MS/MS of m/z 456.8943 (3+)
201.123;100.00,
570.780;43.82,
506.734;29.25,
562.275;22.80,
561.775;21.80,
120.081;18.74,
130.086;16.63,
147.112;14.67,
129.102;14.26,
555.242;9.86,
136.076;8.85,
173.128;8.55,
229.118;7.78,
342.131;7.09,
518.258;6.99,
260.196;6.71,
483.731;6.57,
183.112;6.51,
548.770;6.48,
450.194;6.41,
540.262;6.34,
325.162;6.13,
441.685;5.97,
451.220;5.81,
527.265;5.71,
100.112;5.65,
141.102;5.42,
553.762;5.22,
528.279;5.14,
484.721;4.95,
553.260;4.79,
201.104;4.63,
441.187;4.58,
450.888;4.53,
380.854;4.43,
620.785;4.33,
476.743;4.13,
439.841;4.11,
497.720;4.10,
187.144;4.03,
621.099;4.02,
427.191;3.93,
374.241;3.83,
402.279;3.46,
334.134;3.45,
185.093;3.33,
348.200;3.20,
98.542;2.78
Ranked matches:
#1 DLSTVEALQNLK plus a calcium ion in place of two protons (+37.947 Da), site not determined, probability 90%
From protein: Acidic leucine-rich nuclear phosphoprotein 32 family member E (Anp32e, P97822)
Precursor neutral mass: 1367.661 Da
What each peak is: 147.11 is y1, 260.20 is y2, 374.24 is y3, 476.74 is y8 2+, 527.27 is y9 2+, 570.78 is y10 2+, 380.85 is y10 3+, 229.12 is b2, 129.10 is y1-H2O, 130.09 is y1-NH3, 518.26 is y9-H2O 2+, 561.78 is y10-H2O 2+, 201.12 is a2, 450.89 is precursor-H2O 3+, 451.22 is precursor-NH3 3+, 562.28 is y10-H2O 2+ iso1

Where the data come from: The sample was obtained from Mus musculus. Recorded for this sample: material: retina; genotype: wild type; health: healthy; time: postnatal day 38; setting: dark rearing to postnatal day 28, then cyclic light rearing for 9 days; sex: male. Digest: trypsin. Mass spectrometer Q Exactive, fragmentation HCD.